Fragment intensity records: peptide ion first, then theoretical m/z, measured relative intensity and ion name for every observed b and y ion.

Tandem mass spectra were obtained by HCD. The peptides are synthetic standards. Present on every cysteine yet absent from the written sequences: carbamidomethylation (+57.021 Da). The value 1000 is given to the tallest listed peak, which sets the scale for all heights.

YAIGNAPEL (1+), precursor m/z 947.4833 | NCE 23
235.108 20 (b2)
348.192 20 (b3)
358.197 580 (y3)
405.213 10 (b4)
429.234 190 (y4)
519.256 100 (b5)
543.277 40 (y5)
590.293 1000 (b6)
600.299 150 (y6)
687.346 30 (b7)
713.383 260 (y7)
784.420 10 (y8)
816.389 100 (b8)

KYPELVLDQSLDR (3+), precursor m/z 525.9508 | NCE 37
175.119 700 (y1)
245.635 20 (y4++)
290.146 230 (y2)
292.166 90 (b2)
309.664 10 (y5++)
365.710 10 (b6++)
389.218 30 (b3)
403.230 300 (y3)
490.262 860 (y4)
518.261 230 (b4)
618.321 760 (y5)
631.345 550 (b5)
730.413 390 (b6)
733.348 1000 (y6)
843.497 30 (b7)
846.432 490 (y7)
945.500 40 (y8)
958.524 30 (b8)
1058.584 20 (y9)

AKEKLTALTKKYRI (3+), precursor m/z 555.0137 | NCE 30
200.139 250 (b2)
329.182 100 (b3)
404.756 100 (y6++)
547.340 100 (y9++)
603.882 200 (y10++)
667.930 300 (y11++)
732.451 1000 (y12++)
742.446 50 (b7)
808.504 150 (y6)
855.530 150 (b8)

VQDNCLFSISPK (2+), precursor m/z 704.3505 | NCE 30
147.113 60 (y1)
228.134 410 (b2)
244.166 300 (y2)
331.198 470 (y3)
343.161 100 (b3)
444.282 70 (y4)
457.204 40 (b4)
531.314 320 (y5)
617.235 30 (b5)
654.816 70 (y11++)
678.382 330 (y6)
791.466 210 (y7)
951.497 180 (y8)
1065.540 240 (y9)
1180.567 1000 (y10)
1308.625 30 (y11)

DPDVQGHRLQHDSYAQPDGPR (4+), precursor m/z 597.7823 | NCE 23
213.087 20 (b2)
271.140 370 (y5++)
328.114 20 (b3)
329.193 130 (y3)
335.169 20 (y6++)
427.182 20 (b4)
444.220 50 (y4)
466.888 20 (b12+++)
495.899 50 (b13+++)
541.273 1000 (y5)
550.254 70 (b14+++)
573.933 190 (b15+++)
616.619 600 (b16+++)
642.316 20 (b11++)
648.970 10 (b17+++)
654.649 20 (y17+++)
669.331 60 (y6)
687.672 20 (y18+++)
699.829 30 (b12++)
726.014 40 (y19+++)
740.369 30 (y7)
743.345 50 (b13++)
824.877 110 (b14++)
860.395 400 (b15++)
924.425 210 (b16++)

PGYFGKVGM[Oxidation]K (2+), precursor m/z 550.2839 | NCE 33
147.113 200 (y1)
155.081 1000 (b2)
289.670 10 (y5++)
294.148 60 (y2)
318.145 590 (b3)
351.170 220 (y3)
391.715 80 (y7++)
450.238 210 (y4)
465.213 70 (b4)
473.247 100 (y8++)
501.758 160 (y9++)
522.235 20 (b5)
578.333 80 (y5)
635.354 500 (y6)
650.330 90 (b6)
749.398 50 (b7)
782.423 510 (y7)
806.420 20 (b8)
945.486 180 (y8)
953.455 20 (b9)
1002.508 390 (y9)

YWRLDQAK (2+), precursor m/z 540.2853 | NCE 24
147.113 530 (y1)
218.150 250 (y2)
346.208 510 (y3)
350.150 90 (b2)
431.714 80 (b6++)
461.235 20 (y4)
467.233 70 (b7++)
506.251 110 (b3)
574.320 90 (y5)
619.335 50 (b4)
730.421 140 (y6)
734.362 1000 (b5)
862.421 390 (b6)
916.500 60 (y7)
933.458 880 (b7)

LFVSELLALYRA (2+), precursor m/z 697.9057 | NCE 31
246.156 70 (y2)
261.160 1000 (b2)
360.228 110 (b3)
409.219 190 (y3)
447.260 40 (b4)
522.303 270 (y4)
576.303 70 (b5)
593.341 590 (y5)
689.387 60 (b6)
706.425 490 (y6)
802.471 10 (b7)
819.509 400 (y7)
948.551 220 (y8)
1035.583 860 (y9)
1134.652 620 (y10)
1281.720 60 (y11)

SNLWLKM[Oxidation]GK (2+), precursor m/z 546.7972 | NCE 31
147.113 40 (y1)
202.082 1000 (b2)
204.134 90 (y2)
315.166 330 (b3)
351.170 200 (y3)
389.718 70 (y6++)
446.260 230 (y7++)
479.265 220 (y4)
501.246 100 (b4)
503.281 70 (y8++)
592.349 450 (y5)
614.330 60 (b5)
778.428 590 (y6)
889.460 20 (b7)
891.512 180 (y7)

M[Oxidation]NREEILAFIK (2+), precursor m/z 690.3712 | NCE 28
147.113 420 (y1)
260.197 410 (y2)
395.182 20 (b6++)
407.265 270 (y3)
451.724 280 (b7++)
478.302 150 (y4)
487.242 630 (b8++)
560.776 260 (b9++)
591.386 50 (y5)
617.318 50 (b10++)
676.272 70 (b5)
704.471 60 (y6)
789.356 140 (b6)
833.513 20 (y7)
902.440 200 (b7)
962.556 30 (y8)
973.477 790 (b8)
1120.546 1000 (b9)
1233.630 520 (b10)

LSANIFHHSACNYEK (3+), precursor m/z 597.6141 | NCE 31
147.113 300 (y1)
201.123 270 (b2)
276.155 340 (y2)
386.203 160 (b4)
439.219 80 (y3)
504.714 120 (y8++)
553.262 90 (y4)
573.243 220 (y9++)
646.356 30 (b6)
646.777 270 (y10++)
676.812 30 (b12++)
703.320 150 (y11++)
713.292 80 (y5)
760.341 410 (y12++)
783.415 20 (b7)
784.329 120 (y6)
795.860 660 (y13++)
839.376 1000 (y14++)
871.361 290 (y7)
1008.420 360 (y8)
1145.479 180 (y9)
1292.548 90 (y10)

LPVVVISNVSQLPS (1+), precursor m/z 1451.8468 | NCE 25
409.281 40 (b4)
508.349 240 (b5)
621.433 180 (b6)
708.465 70 (b7)
822.508 130 (b8)
831.421 20 (y8)
921.577 520 (b9)
1008.609 80 (b10)
1136.667 480 (b11)
1249.751 1000 (b12)

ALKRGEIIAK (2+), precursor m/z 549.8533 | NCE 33
147.113 910 (y1)
185.128 90 (b2)
218.150 1000 (y2)
328.198 40 (b6++)
331.234 150 (y3)
384.740 230 (b7++)
441.282 170 (b8++)
444.318 50 (y4)
469.325 40 (b4)
476.801 170 (b9++)
655.389 520 (b6)
768.473 820 (b7)
786.483 70 (y7)
881.557 930 (b8)
914.578 70 (y8)
952.594 770 (b9)